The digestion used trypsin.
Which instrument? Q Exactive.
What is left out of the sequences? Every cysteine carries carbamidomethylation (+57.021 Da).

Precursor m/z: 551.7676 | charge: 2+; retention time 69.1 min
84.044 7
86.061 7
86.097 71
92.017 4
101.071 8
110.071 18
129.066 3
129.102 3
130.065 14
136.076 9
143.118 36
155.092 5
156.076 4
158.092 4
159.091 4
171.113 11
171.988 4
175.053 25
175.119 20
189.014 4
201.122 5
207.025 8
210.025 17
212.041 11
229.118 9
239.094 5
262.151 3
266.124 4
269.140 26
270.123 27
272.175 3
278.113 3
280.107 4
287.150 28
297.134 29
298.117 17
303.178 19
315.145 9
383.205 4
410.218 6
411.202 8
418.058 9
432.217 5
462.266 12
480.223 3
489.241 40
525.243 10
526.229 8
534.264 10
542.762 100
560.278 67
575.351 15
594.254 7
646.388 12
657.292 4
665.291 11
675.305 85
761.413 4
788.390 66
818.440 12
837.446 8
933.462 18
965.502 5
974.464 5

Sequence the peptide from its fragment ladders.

A precursor at m/z 551.7676 with charge 2+ means a neutral mass of 1101.521 Da.

y ladder from the C-terminus, baseline water + proton = 19.018:
y1 175.119: +156.101 = R
y(n) 303.178: +128.059 = a gap that could be Q, or A + G
y(n) 432.217: +129.039 = E
y(n) 489.241: +57.024 = G
y(n) 560.278: +71.037 = A
y(n) 675.305: +115.027 = D
y(n) 788.390: +113.085 = L/I
y(n) 974.464: +186.074 = W
Taking the last y ion from MH+ leaves 128.06 = Q

Sequence with mass gaps: QWLDAGE<gap 128.059>R. I and L are not distinguished.

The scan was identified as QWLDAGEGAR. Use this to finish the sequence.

The gap of 128.059 is GA, calculated 128.059.
The peptide's calculated mass is 1101.520 Da.

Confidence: firm
Peak assignments: {"175.119": "y1", "303.178": "y3", "432.217": "y4", "489.241": "y5", "560.278": "y6", "675.305": "y7", "788.390": "y8", "974.464": "y9", "315.145": "b2", "158.092": "y1-NH3", "657.292": "y7-H2O", "297.134": "b2-H2O", "298.117": "b2-NH3", "410.218": "b3-H2O", "411.202": "b3-NH3", "525.243": "b4-H2O", "526.229": "b4-NH3", "101.071": "a1", "287.150": "a2", "542.762": "p-H2O^2+", "129.066": "internal AG", "201.122": "internal LD-CO", "229.118": "internal LD", "84.044": "immonium E-H2O", "86.097": "immonium L/I", "159.091": "immonium W"}